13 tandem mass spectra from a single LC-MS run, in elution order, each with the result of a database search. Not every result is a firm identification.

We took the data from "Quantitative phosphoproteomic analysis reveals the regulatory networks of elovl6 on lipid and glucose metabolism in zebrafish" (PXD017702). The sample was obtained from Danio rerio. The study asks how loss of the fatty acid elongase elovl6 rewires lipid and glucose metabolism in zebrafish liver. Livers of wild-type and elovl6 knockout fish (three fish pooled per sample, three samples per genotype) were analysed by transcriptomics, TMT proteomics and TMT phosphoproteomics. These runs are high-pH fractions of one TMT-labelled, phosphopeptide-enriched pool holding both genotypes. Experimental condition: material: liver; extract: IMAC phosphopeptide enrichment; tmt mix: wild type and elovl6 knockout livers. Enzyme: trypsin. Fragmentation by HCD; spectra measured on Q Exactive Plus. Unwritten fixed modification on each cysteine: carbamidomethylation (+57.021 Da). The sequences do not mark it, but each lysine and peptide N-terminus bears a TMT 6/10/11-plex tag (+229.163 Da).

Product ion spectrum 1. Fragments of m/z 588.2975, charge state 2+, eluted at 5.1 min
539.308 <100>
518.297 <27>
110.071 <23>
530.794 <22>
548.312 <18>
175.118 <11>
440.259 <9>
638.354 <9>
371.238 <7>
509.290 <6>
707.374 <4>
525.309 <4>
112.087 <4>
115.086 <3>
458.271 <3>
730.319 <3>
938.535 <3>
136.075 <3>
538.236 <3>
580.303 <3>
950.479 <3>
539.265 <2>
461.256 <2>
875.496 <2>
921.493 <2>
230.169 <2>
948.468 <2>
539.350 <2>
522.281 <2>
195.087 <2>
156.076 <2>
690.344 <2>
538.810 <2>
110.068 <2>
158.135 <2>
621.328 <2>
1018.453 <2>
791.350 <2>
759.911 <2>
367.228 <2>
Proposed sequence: HRDS[Phospho]PVR
Assignment confidence: 98%
Not ruled out: none close
Elemental formula: C43[13C]4H80N16[15N]O16P | Residues whose order the peaks leave open: R2-D3, P5-V6
Annotation: parent-H3PO4++ = 539.308, imm H = 110.071, y1 = 175.118, y4-H3PO4 = 440.259, b3 = 638.354, y3 = 371.238, b4-H3PO4 = 707.374, imm R-NH3 = 112.087, y4 = 538.236, tag ion = 230.169, b3-NH3 = 621.328, y6-H2O = 791.350, b1 = 367.228

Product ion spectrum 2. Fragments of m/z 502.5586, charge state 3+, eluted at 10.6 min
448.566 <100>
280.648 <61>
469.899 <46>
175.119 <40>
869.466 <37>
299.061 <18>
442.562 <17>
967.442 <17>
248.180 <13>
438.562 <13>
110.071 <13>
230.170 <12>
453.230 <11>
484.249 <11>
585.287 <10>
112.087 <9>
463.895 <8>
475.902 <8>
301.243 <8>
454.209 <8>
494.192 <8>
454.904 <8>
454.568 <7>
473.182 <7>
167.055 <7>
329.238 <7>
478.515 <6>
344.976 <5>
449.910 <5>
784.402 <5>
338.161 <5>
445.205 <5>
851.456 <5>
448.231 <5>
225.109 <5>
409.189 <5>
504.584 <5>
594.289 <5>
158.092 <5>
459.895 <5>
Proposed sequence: VS[Phospho]SM[Oxidation]TDNRDR
Assignment confidence: 35%
Not ruled out: VSS[Phospho]M[Oxidation]TDNRDR (35%); VSSM[Oxidation]T[Phospho]DNRDR (15%)
The peaks do not settle the modification site.
Annotation (top candidate): y4++ = 280.648, parent-H3PO4+++ = 469.899, y1 = 175.119, tag ion = 230.170, imm R-NH3 = 112.087, a1 = 301.243, b1 = 329.238, y5++ = 338.161, y1-NH3 = 158.092

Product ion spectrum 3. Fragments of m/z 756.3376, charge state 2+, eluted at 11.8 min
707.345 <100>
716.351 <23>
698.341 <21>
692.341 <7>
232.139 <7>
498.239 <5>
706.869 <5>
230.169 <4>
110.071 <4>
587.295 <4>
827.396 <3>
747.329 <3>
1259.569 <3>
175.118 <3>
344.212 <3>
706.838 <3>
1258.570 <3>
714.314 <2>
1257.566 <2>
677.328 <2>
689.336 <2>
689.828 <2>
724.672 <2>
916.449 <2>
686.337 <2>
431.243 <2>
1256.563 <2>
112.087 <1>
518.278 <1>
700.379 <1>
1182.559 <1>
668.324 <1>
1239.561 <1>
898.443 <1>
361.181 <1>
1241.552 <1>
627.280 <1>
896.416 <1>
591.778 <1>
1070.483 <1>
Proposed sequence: NSSS[Phospho]ISEHEGR
Assignment confidence: 98%
Not ruled out: none close
Elemental formula: C54[13C]4H96N18[15N]O26P | Residues whose order the peaks leave open: none
Annotation: parent-H3PO4++ = 707.345, y2 = 232.139, y4 = 498.239, tag ion = 230.169, imm H = 110.071, b4-H3PO4 = 587.295, y7 = 827.396, parent-H2O++ = 747.329, y1 = 175.118, b1 = 344.212, y6 = 714.314, b7-H3PO4 = 916.449, b2 = 431.243, imm R-NH3 = 112.087, b3 = 518.278, b5-H3PO4 = 700.379, b9-H3PO4 = 1182.559, y3 = 361.181, y5 = 627.280, y8-H3PO4 = 896.416, b9-H3PO4++ = 591.778, y10-H3PO4 = 1070.483

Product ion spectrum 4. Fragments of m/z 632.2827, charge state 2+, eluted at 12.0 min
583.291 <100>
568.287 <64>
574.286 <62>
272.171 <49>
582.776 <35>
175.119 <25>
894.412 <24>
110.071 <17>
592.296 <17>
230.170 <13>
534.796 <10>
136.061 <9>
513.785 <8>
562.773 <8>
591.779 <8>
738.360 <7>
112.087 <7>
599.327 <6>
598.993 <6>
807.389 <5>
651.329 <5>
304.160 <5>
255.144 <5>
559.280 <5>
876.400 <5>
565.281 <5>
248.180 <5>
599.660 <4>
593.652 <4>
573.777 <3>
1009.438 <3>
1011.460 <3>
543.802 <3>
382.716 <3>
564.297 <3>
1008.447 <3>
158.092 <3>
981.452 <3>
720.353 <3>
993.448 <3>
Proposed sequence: GGGYSSSS[Phospho]PR
Assignment confidence: 90%
Not ruled out: GGGYSSS[Phospho]SPR (5%)
The peaks do not settle the modification site.
Elemental formula: C46[13C]4H80N14[15N]O21P | Residues whose order the peaks leave open: G1-Y4, S7-S8
Annotation (top candidate): parent-H3PO4++ = 583.291, y2 = 272.171, y1 = 175.119, b8-H3PO4 = 894.412, tag ion = 230.170, b6 = 738.360, imm R-NH3 = 112.087, b7-H2O = 807.389, b5 = 651.329, y2-NH3 = 255.144, b4 = 564.297, y1-NH3 = 158.092, b6-H2O = 720.353

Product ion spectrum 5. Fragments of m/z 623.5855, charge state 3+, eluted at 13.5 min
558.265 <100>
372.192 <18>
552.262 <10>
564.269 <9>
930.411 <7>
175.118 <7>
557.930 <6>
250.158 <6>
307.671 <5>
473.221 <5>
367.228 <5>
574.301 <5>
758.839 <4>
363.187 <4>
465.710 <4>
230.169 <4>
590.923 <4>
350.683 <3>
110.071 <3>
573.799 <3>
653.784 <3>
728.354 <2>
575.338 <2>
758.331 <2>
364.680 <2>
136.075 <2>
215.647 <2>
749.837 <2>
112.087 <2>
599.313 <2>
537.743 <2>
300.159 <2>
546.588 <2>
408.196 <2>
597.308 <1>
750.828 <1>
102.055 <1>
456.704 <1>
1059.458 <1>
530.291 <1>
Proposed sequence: HYS[Phospho]ESDEDS[Phospho]VRR
Assignment confidence: 99%
Not ruled out: none close
Elemental formula: C67[13C]4H112N21[15N]O33P2 | Residues whose order the peaks leave open: S3-S9, V10-R11
Annotation: y6-H3PO4++ = 372.192, b6-H3PO4 = 930.411, y1 = 175.118, y4-H3PO4++ = 250.158, y5-H3PO4++ = 307.671, y8-H3PO4++ = 473.221, b1 = 367.228, b6-H3PO4++ = 465.710, tag ion = 230.169, parent-H3PO4+++ = 590.923, imm H = 110.071, b4-H3PO4 = 728.354, b4-H3PO4++ = 364.680, imm Y = 136.075, y3++ = 215.647, imm R-NH3 = 112.087, b3-H3PO4 = 599.313, y9-H3PO4++ = 537.743, b3-H3PO4++ = 300.159, b5-H3PO4++ = 408.196, imm E = 102.055, b7-H3PO4 = 1059.458, b2 = 530.291

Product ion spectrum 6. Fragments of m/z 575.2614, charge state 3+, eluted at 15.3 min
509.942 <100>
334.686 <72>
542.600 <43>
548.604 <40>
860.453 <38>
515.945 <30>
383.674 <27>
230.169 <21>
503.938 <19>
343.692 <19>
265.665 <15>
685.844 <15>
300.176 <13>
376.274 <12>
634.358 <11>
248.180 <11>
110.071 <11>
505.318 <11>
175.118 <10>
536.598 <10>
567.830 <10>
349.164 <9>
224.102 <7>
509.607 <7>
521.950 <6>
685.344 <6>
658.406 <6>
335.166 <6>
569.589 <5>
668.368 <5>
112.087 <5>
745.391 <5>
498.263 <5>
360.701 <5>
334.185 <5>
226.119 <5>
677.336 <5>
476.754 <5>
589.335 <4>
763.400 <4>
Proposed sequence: SGRS[Phospho]S[Phospho]PEEEK
Assignment confidence: 90%
Not ruled out: S[Phospho]GRSS[Phospho]PEEEK (10%)
The peaks do not settle the modification site.
Elemental formula: C59[13C]8H114N16[15N]2O30P2 | Residues whose order the peaks leave open: S1-R3
Annotation (top candidate): parent-H3PO4+++ = 542.600, y5 = 860.453, b5-H3PO4++ = 383.674, tag ion = 230.169, b3++ = 265.665, b4-H3PO4++ = 300.176, y1 = 376.274, y3 = 634.358, y2 = 505.318, b4++ = 349.164, parent-NH3+++ = 569.589, imm R-NH3 = 112.087, y4-H2O = 745.391, y4 = 763.400

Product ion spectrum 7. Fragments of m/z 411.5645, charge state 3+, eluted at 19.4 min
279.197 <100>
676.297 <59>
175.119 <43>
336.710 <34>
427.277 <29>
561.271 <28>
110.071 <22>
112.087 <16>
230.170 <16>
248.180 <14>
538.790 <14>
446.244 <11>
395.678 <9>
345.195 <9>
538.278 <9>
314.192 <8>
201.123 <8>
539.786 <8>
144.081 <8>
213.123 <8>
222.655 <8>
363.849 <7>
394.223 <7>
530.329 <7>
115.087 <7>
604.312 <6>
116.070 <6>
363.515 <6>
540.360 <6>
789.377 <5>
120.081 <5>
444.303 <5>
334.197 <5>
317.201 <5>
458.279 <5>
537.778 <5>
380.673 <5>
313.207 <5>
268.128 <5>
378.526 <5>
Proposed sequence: SEDDILRR
Assignment confidence: 99%
Not ruled out: none close
Elemental formula: C48[13C]4H90N15[15N]O18 | Residues whose order the peaks leave open: L6-R7
Annotation: y4++ = 279.197, b4 = 676.297, y1 = 175.119, y5++ = 336.710, y3-NH3 = 427.277, b3 = 561.271, imm R-NH3 = 112.087, tag ion = 230.170, b2 = 446.244, y2-NH3 = 314.192, y3++ = 222.655, y6++ = 394.223, y4-NH3 = 540.360, b5 = 789.377, y3 = 444.303, b1 = 317.201, y2-H2O = 313.207

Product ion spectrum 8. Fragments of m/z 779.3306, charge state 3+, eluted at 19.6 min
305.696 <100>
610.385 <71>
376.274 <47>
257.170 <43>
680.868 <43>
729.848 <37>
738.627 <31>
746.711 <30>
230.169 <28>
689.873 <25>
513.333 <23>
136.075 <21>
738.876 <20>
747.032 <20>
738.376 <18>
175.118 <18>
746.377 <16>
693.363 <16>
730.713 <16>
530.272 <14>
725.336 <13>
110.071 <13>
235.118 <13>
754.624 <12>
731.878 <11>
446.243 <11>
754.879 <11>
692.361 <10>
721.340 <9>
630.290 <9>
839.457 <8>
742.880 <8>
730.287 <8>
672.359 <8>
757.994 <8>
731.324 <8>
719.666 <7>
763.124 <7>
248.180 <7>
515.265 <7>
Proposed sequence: TDS[Phospho]DGM[Oxidation]DTEGYNDPHK
Assignment confidence: 95%
Not ruled out: none close
Elemental formula: C87[13C]8H145N22[15N]2O40PS | Residues whose order the peaks leave open: T1-D2, S3-E9, G10-Y11, N12-D13
Annotation: y3++ = 305.696, y3 = 610.385, y1 = 376.274, y2++ = 257.170, tag ion = 230.169, y2 = 513.333, imm Y = 136.075, y7++ = 530.272, imm H = 110.071, int PH = 235.118, b2 = 446.243, b4-H3PO4 = 630.290, y5 = 839.457, parent-CH4SO+++ = 757.994, b3-H3PO4 = 515.265

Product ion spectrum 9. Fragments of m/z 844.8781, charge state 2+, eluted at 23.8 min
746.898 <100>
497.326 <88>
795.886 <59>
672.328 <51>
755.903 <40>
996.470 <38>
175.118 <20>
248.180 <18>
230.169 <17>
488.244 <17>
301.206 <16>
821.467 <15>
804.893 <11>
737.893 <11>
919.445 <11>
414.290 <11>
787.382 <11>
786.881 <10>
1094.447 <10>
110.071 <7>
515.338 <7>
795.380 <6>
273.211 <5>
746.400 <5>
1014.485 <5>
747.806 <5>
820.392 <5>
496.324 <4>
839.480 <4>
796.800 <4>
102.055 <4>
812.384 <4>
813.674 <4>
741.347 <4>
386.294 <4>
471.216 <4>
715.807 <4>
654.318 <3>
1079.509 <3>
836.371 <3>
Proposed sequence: ALT[Phospho]PSAS[Phospho]PSPSER
Assignment confidence: 90%
Not ruled out: ALT[Phospho]PSASPS[Phospho]PSER (10%)
The peaks do not settle the modification site.
Elemental formula: C62[13C]4H112N17[15N]O29P2 | Residues whose order the peaks leave open: P4-S7, P8-S9, P10-E12
Annotation (top candidate): b3-H3PO4 = 497.326, parent-H3PO4++ = 795.886, y6 = 672.328, y10-H3PO4 = 996.470, y1 = 175.118, tag ion = 230.169, y4 = 488.244, b1 = 301.206, b7-H3PO4 = 919.445, b2 = 414.290, y10 = 1094.447, a1 = 273.211, imm E = 102.055, y8-H3PO4 = 812.384, y7-H3PO4 = 741.347, a2 = 386.294, y4-NH3 = 471.216, y6-H2O = 654.318

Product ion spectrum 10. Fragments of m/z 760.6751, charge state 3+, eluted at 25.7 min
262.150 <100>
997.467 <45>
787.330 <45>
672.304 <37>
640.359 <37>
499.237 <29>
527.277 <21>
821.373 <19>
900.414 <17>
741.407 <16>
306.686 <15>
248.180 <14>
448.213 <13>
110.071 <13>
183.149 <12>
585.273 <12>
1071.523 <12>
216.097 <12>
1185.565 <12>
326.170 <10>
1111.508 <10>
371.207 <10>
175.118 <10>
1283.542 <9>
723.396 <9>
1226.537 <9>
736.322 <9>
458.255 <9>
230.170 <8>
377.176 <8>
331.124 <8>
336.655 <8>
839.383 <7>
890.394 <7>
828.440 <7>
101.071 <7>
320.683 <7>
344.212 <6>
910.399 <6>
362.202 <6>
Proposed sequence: NNS[Phospho]LTSQDNPLDSHADSR
Assignment confidence: 99%
Not ruled out: none close
Elemental formula: C85[13C]4H144N28[15N]O39P | Residues whose order the peaks leave open: S3-T5, S6-Q7
Annotation: y2 = 262.150, y9 = 997.467, y7 = 787.330, y6 = 672.304, b4-H3PO4 = 640.359, y9++ = 499.237, b3-H3PO4 = 527.277, b5-H2O = 821.373, y8 = 900.414, b5-H3PO4 = 741.407, y4 = 448.213, imm H = 110.071, y5 = 585.273, b8-H3PO4 = 1071.523, y4-NH3++ = 216.097, b9-H3PO4 = 1185.565, int PLD = 326.170, y10 = 1111.508, y1 = 175.118, b9 = 1283.542, y11 = 1226.537, b2 = 458.255, tag ion = 230.170, y3 = 377.176, int SQD = 331.124, y6++ = 336.655, b5 = 839.383, b6-H3PO4 = 828.440, imm Q = 101.071, b1 = 344.212

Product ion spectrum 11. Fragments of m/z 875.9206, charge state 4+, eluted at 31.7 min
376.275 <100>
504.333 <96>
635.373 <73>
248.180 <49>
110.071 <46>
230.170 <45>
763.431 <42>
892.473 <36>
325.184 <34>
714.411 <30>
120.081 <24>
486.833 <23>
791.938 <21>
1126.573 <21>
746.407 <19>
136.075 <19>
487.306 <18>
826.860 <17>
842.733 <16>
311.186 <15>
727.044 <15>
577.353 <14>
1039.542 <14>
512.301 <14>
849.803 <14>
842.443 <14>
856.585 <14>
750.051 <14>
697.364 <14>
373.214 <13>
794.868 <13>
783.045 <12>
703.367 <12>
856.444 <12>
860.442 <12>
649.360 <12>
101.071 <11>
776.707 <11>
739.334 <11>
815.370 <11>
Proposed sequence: YLAHHSATKDTSS[Phospho]GS[Phospho]AAASFEQMQK
Assignment confidence: 20%
Not ruled out: YLAHHSATKDTS[Phospho]SGS[Phospho]AAASFEQMQK (20%); YLAHHSATKDTS[Phospho]S[Phospho]GSAAASFEQMQK (15%); YLAHHSATKDT[Phospho]SSGS[Phospho]AAASFEQMQK (5%); anything else (40%)
The peaks do not settle the modification site.
Annotation (top candidate): y1 = 376.275, y2 = 504.333, y3 = 635.373, imm H = 110.071, tag ion = 230.170, y4 = 763.431, y5 = 892.473, b4 = 714.411, imm F = 120.081, b10++ = 791.938, y7 = 1126.573, y4-NH3 = 746.407, imm Y = 136.075, y2-NH3 = 487.306, b3 = 577.353, y6 = 1039.542, imm Q = 101.071

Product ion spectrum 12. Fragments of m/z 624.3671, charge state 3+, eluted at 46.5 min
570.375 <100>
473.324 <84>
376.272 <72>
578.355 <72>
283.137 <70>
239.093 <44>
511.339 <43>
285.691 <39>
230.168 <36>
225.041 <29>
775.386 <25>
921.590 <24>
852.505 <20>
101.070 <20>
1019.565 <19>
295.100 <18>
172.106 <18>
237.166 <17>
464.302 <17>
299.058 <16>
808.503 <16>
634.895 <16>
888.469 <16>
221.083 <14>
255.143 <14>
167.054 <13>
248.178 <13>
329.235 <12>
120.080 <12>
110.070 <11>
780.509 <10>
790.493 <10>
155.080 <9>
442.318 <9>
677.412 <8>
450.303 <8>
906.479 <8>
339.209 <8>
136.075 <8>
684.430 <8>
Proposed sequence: VLS[Phospho]PSLLPGQPPK
Assignment confidence: 99%
Not ruled out: none close
Elemental formula: C78[13C]8H146N17[15N]2O24P | Residues whose order the peaks leave open: S3-L6, P8-Q10
Annotation: y3 = 570.375, y2 = 473.324, y1 = 376.272, int PGQ = 283.137, b3-H3PO4 = 511.339, y3++ = 285.691, tag ion = 230.168, b5-H2O = 775.386, b7-H3PO4 = 921.590, y6 = 852.505, imm Q = 101.070, b7 = 1019.565, y2++ = 237.166, b6-H3PO4 = 808.503, b6-H2O = 888.469, b1 = 329.235, int PG = 155.080, b2 = 442.318, b6 = 906.479

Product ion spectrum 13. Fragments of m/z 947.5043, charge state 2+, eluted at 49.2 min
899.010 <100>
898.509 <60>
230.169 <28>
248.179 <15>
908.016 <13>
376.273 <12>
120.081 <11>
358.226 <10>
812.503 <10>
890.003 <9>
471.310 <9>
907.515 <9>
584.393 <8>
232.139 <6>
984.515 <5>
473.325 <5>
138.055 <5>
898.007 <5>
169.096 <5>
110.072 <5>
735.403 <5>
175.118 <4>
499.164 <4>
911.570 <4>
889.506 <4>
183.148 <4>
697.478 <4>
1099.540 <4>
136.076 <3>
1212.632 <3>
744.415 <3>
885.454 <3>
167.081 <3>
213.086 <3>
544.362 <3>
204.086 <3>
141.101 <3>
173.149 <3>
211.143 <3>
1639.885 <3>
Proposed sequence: QLLLDVLQSQQS[Phospho]GR
Assignment confidence: 55%
Not ruled out: QLLLDVLQS[Phospho]QQSGR (45%)
The peaks do not settle the modification site.
Annotation (top candidate): parent-H3PO4++ isotope = 899.010, parent-H3PO4++ = 898.509, tag ion = 230.169, b1 = 358.226, b5 = 812.503, b2 = 471.310, b3 = 584.393, y2 = 232.139, y9-H3PO4 = 984.515, y1 = 175.118, b6 = 911.570, b4 = 697.478, y10-H3PO4 = 1099.540, y11-H3PO4 = 1212.632, y8-H3PO4 = 885.454